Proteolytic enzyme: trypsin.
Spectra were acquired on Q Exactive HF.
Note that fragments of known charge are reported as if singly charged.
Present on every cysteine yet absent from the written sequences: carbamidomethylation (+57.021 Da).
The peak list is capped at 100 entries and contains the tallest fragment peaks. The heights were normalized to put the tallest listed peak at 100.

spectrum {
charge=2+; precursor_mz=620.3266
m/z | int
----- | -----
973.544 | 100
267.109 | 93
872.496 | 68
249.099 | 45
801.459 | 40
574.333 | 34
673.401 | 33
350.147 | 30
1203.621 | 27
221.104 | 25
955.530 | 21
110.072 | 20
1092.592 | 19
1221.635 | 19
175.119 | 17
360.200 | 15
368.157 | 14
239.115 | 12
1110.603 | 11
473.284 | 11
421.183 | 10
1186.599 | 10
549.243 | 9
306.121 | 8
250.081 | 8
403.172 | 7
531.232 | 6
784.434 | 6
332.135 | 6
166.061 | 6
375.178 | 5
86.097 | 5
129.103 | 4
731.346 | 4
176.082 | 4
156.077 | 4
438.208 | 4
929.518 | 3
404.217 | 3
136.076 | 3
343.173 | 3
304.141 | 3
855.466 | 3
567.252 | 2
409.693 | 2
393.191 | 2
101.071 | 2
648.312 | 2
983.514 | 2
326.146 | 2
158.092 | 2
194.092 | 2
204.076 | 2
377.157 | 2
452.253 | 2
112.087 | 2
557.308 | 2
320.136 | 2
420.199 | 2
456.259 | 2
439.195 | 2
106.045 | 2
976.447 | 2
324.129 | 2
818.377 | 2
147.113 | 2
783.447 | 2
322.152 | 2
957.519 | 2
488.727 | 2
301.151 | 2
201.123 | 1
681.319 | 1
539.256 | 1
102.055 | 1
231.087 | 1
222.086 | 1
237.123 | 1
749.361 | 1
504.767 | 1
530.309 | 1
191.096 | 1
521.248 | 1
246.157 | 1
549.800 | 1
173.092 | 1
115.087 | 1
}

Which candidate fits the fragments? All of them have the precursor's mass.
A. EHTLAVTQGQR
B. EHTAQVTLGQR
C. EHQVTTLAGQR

Candidate B.

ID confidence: secure, 99%
Fragment matches:
ion	m/z
y9	973.544
b2	267.109
y8	872.496
b2-18	249.099
y7	801.459
y5	574.333
y6	673.401
b3-18	350.147
y9-18	955.530
imm H	110.072
y10-18	1092.592
y1	175.119
y3	360.200
b3	368.157
a2	239.115
y10	1110.603
y4	473.284
b4-18	421.183
b5-18	549.243
y7-17	784.434
imm L/I	86.097
HTAQ internal	438.208
y3-17	343.173
y8-17	855.466
b5	567.252
imm Q	101.071
b6-18	648.312
y1-17	158.092
imm R-17	112.087
y5-17	557.308
y4-17	456.259
b4	439.195
y7-18	783.447
TAQ internal	301.151
VT internal	201.123
a5	539.256
a1	102.055
b7-18	749.361
TA internal	173.092